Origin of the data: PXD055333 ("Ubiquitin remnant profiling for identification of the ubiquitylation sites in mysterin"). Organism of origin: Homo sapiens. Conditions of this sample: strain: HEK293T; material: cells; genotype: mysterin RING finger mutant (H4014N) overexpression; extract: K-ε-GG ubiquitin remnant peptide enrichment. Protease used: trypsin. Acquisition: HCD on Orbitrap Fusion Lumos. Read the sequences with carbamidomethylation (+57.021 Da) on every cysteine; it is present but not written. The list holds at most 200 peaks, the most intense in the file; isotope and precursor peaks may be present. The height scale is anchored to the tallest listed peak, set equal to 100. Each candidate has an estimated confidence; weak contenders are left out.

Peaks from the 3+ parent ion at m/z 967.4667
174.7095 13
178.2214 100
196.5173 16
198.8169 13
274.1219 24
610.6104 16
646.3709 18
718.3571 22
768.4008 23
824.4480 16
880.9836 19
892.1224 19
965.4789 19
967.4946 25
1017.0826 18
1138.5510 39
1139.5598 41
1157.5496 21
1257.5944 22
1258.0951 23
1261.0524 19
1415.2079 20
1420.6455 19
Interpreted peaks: 646.3709 -> y5, 965.4789 -> y8, 1420.6455 -> y11, 1157.5496 -> y17^2+, 1257.5944 -> y19^2+, 274.1219 -> b3, 1258.0951 -> y19^2+ 13C
Call: MAALEAK[GG]ICHQIEYYFGDFNLPR
Confidence: high, 90%
Matched intensity: 26%; Bonds covered: 6 of 22; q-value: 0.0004; Organism: Homo sapiens; Measured neutral mass: 2899.378 Da